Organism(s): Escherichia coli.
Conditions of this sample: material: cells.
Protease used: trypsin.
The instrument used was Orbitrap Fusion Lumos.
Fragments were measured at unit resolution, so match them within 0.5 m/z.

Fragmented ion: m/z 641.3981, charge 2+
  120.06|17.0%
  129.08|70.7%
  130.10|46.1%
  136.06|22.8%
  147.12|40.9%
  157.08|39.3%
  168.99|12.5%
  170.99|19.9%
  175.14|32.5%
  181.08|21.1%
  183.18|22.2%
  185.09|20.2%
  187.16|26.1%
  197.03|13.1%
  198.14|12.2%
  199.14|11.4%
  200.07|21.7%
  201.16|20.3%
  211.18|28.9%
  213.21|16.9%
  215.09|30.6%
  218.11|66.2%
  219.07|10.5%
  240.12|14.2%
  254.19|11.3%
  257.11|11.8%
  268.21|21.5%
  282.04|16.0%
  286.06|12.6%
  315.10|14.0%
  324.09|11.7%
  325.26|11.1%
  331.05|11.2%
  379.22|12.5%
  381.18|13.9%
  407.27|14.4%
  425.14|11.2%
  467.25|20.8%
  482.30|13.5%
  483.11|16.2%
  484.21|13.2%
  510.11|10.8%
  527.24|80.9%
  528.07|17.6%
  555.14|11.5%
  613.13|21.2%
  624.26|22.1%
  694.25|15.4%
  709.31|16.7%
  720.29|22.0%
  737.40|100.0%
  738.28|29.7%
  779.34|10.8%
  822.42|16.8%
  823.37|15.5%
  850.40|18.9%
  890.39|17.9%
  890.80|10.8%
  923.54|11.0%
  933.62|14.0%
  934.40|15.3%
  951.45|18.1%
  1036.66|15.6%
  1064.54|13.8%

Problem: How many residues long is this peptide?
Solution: Peptide length = 11 residues.

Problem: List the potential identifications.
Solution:
#1 (pyro)-QTIIRVEKLAK - 0.98

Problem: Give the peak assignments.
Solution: {"147.12": "y1", "218.11": "y2", "331.05": "y3", "213.21": "b2", "694.25": "b6", "951.45": "b8", "1064.54": "b9", "129.08": "y1-H2O", "200.07": "y2-H2O", "933.62": "b8-H2O", "185.09": "a2"}

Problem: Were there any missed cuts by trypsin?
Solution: No cut occurred after R5 and K8, so the count is 2.

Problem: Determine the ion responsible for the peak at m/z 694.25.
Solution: The ion b6 accounts for m/z 694.25: the first 6 residues (QTIIRV), charge 1+.

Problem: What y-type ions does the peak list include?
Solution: y1, y2 and y3.

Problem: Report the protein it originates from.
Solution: Phosphonates import ATP-binding protein PhnC (phnC, P16677), residues 2 to 12.